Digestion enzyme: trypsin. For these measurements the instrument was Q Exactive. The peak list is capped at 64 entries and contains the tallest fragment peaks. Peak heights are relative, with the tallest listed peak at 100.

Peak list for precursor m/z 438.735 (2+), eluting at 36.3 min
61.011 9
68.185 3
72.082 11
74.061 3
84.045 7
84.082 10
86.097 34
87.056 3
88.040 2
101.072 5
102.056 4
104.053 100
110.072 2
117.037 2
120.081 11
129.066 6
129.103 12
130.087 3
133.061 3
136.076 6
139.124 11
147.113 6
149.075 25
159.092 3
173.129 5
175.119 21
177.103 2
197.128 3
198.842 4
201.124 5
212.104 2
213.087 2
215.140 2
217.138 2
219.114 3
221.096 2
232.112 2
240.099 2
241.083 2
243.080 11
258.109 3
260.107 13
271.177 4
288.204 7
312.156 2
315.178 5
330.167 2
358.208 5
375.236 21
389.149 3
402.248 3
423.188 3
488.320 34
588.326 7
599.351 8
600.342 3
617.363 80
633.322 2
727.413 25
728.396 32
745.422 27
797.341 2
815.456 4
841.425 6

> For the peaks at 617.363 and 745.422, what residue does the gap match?
It works out to 128.059, which fits glutamine (Q) (residue mass 128.059).

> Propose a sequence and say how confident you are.
MQELTVR
Posterior probability: 0.99

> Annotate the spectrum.
175.119: y1, 375.236: y3, 488.320: y4, 617.363: y5, 745.422: y6, 260.107: b2, 389.149: b3, 358.208: y3-NH3, 599.351: y5-H2O, 600.342: y5-NH3, 727.413: y6-H2O, 728.396: y6-NH3, 243.080: b2-NH3, 232.112: a2, 173.129: TV-CO internal, 197.128: LT-H2O internal, 201.124: TV internal, 215.140: LT internal, 240.099: QE-H2O internal, 258.109: QE internal, 72.082: Imm-V, 74.061: Imm-T, 84.045: Imm-E-H2O, 86.097: Imm-L/I, 101.072: Imm-Q, 102.056: Imm-E, 104.053: Imm-M

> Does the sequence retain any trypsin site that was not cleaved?
There are none.

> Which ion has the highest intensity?
The ion observed at m/z 104.053 is Imm-M. It represents the immonium ion of methionine.

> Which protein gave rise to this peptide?
ATPase family associated with various cellular activities (AAA) (SAMN04487775_103135, A0A1I3JMY1, Treponema bryantii), residues 1 to 7.